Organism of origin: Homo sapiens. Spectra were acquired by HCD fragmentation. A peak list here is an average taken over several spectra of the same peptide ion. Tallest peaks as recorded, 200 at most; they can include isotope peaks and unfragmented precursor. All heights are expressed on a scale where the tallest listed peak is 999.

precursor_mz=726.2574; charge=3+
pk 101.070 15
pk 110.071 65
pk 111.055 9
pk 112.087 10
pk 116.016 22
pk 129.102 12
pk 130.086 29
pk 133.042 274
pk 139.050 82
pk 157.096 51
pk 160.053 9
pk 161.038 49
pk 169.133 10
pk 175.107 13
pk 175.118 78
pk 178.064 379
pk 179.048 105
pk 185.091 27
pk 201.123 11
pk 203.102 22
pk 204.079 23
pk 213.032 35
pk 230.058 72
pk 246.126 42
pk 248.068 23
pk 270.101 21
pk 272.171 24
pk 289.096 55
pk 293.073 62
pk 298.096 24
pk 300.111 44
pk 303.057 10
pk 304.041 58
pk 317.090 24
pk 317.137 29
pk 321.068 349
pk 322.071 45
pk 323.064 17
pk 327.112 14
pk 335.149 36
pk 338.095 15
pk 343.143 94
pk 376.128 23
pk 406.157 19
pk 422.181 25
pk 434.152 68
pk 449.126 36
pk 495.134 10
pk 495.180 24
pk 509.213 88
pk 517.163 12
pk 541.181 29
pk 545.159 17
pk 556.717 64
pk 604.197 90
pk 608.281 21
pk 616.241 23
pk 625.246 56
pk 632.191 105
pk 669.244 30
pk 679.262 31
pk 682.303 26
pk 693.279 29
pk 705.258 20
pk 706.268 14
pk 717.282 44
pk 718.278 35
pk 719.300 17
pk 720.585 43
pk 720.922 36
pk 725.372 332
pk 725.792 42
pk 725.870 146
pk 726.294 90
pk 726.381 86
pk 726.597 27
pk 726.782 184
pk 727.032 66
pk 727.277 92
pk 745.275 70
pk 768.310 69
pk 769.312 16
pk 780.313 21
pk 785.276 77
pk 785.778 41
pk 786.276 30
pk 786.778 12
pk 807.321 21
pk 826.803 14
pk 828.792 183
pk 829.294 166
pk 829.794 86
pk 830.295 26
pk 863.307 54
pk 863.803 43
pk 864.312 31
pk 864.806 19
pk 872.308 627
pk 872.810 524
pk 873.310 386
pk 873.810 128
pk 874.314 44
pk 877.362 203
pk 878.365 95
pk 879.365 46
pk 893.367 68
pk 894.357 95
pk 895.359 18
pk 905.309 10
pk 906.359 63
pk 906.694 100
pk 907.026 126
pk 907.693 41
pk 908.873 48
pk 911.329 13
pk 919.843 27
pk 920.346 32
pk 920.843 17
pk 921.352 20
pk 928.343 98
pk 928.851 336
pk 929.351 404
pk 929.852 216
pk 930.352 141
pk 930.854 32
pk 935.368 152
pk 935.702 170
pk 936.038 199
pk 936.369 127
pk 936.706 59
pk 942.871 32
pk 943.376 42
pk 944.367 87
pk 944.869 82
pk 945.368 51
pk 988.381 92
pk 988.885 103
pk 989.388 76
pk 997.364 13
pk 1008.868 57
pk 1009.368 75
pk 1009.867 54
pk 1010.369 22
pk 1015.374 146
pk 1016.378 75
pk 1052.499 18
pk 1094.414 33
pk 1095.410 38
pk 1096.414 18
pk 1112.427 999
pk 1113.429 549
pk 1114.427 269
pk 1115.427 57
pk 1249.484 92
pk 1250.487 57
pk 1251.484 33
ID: C[+57.0215]C[+57.0215]ISSC[+57.0215]C[+57.0215]HPSC[+57.0215]C[+57.0215]VSSC[+57.0215]R
Estimated confidence: firm
Other possibilities: n/a
Formula: C78H129N29O30S7 | Theoretical neutral mass: 2175.7505 Da | Bonds covered: 16 of 16 | Organism: Homo sapiens
What each peak is:
- y_1, 175.118
- y_2, 335.149
- y_3, 422.181
- y_4, 509.213
- y_5, 608.281
- y_6, 768.310
- y_7, 928.343
- y_8, 1015.374
- y_9, 1112.427
- y_9++, 556.717
- y_10, 1249.484
- y_10++, 625.246
- y_11++, 705.258
- y_12++, 785.276
- y_13++, 828.792
- y_14++, 872.308
- y_15++, 928.851
- y_16++, 1008.868
- b_2, 321.068
- b_3, 434.152
- y_2-H2O, 317.137
- y_8-H2O, 997.364
- y_9-H2O, 1094.414
- y_10-H2O++, 616.241
- y_14-H2O++, 863.307
- y_15-H2O++, 919.843
- b_2-H2O, 303.057
- a_1, 133.042
- a_2, 293.073
- a_3, 406.157
- p-NH3+++, 720.585
- PS-CO internal, 157.096
- PS internal, 185.091
- IS internal, 201.123
- SC[+57.0215]-H2O internal, 230.058
- SC[+57.0215] internal, 248.068
- C[+57.0215]H-CO internal, 270.101
- C[+57.0215]H internal, 298.096
- SSC[+57.0215]C[+57.0215] internal, 495.134
- SC[+57.0215]C[+57.0215]H internal, 545.159
- H immonium, 110.071
- R-NH3 immonium, 112.087
- b_2 13C, 322.071
- p-NH3+++ 13C, 720.922
- y_6 13C, 769.312
- y_12++ 13C, 785.778
- y_12++ 13C2, 786.276
- y_12++ 13C3, 786.778
- y_13++ 13C, 829.294
- y_13++ 13C2, 829.794
- y_13++ 13C3, 830.295
- y_14-H2O++ 13C, 863.803
- y_14-H2O++ 13C2, 864.312
- y_14-H2O++ 13C3, 864.806
- y_14++ 13C, 872.810
- y_14++ 13C2, 873.310
- y_14++ 13C3, 873.810
- y_15-H2O++ 13C, 920.346
- y_15-H2O++ 13C2, 920.843
- y_15-H2O++ 13C3, 921.352
- y_15++ 13C, 929.351
- y_15++ 13C2, 929.852
- y_15++ 13C3, 930.352
- y_16++ 13C, 1009.368
- y_16++ 13C2, 1009.867
- y_16++ 13C3, 1010.369
- y_8 13C, 1016.378
- y_9-H2O 13C, 1095.410
- y_9-H2O 13C2, 1096.414
- y_9 13C, 1113.429
- y_9 13C2, 1114.427
- y_9 13C3, 1115.427
- y_10 13C, 1250.487
- y_10 13C2, 1251.484